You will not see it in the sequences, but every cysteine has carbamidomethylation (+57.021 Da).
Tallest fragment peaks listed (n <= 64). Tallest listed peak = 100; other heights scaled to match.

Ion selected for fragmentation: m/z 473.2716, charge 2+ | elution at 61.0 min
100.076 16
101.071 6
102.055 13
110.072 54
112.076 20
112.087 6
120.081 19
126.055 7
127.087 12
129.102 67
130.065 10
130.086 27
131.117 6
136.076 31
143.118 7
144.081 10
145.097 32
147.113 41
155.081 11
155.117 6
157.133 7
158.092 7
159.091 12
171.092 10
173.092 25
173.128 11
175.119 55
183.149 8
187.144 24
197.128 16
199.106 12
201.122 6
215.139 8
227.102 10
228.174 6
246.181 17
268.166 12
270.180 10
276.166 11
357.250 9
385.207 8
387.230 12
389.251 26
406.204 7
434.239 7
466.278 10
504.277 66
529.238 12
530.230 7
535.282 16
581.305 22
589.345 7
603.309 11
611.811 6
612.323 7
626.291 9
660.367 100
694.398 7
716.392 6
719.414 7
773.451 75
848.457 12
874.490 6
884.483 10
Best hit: TALEREVK
Certainty: 85%
Not ruled out: none
Elemental formula: C40H72N12O14 | Calculated monoisotopic mass: 944.5291 Da | Mass error: -0.5 ppm | Explained intensity: 39% | Backbone bonds with an ion: 4 of 7 | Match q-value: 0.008 | Protein's organism: Mus musculus
Fragment ions: [(102.055, "immonium E"), (112.087, "immonium R-17"), (129.102, "y1-18"), (130.086, "y1-17"), (145.097, "a2"), (147.113, "y1"), (155.081, "b2-18"), (173.092, "b2"), (246.181, "y2"), (268.166, "b3-18"), (387.230, "y6^2+"), (660.367, "y5"), (773.451, "y6")]

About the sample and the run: The analysed material came from Mus musculus. Experimental condition: genotype: wild type; material: heart; extract: integral membrane fraction (carbonate-extracted); time: adult. The protease used was trypsin.